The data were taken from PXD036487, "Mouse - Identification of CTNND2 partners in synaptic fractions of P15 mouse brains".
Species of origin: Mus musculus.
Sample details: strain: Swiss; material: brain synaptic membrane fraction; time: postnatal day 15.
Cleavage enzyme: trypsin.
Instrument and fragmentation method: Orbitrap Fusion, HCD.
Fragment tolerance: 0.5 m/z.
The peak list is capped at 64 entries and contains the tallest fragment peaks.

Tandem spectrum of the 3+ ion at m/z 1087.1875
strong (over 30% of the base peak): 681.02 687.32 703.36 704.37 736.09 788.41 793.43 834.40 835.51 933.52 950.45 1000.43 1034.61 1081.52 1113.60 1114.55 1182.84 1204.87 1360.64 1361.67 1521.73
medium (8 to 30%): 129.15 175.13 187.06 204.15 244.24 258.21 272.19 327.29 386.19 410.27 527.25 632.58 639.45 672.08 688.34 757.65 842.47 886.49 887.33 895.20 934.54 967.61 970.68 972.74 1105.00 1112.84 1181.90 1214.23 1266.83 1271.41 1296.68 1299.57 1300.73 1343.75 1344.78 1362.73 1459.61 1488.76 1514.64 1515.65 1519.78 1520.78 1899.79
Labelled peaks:
175.13: y(1)+ +R
703.36: y(6)+
834.40: y(7)+ +M
933.52: y(8)+ +V
1034.61: y(9)+ +T
632.58: y(11)++ +TQ
1360.64: y(12)+ +P
681.02: y(12)++
1488.76: y(13)+ +Q
258.21: b(3)+ +AAD
1000.43: b(10)+
1299.57: b(13)+ +IGE
1514.64: b(15)+ +SQ
793.43: b(16)++ +A
886.49: b(18)++ +GE
1899.79: b(19)+ +Q
1204.87: b(24)-H2O++
950.45: b(19)++ or y(26)+++
1105.00: b(22)-NH3++ or b(22)-H2O++
1113.60: b(11)+ or b(22)++
1081.52: prec-H2O+++
704.37: y(6)+ iso1
835.51: y(7)+ iso1
934.54: y(8)+ iso1
1300.73: b(13)+ iso1
1361.67: y(12)+ iso1
1515.65: b(15)+ iso1
Possible sequences:
1. AADGPGDRFIIGESQAGEQPTQTVMPGQVM(+15.99)R | weak, 60%
2. AADGPGDRFIIGESQAGEQPTQTVM(+15.99)PGQVMR | very weak, 35%
From protein: Gephyrin (Gphn, Q8BUV3)
Protein's organism: Mus musculus
Observed mass: 3258.541 Da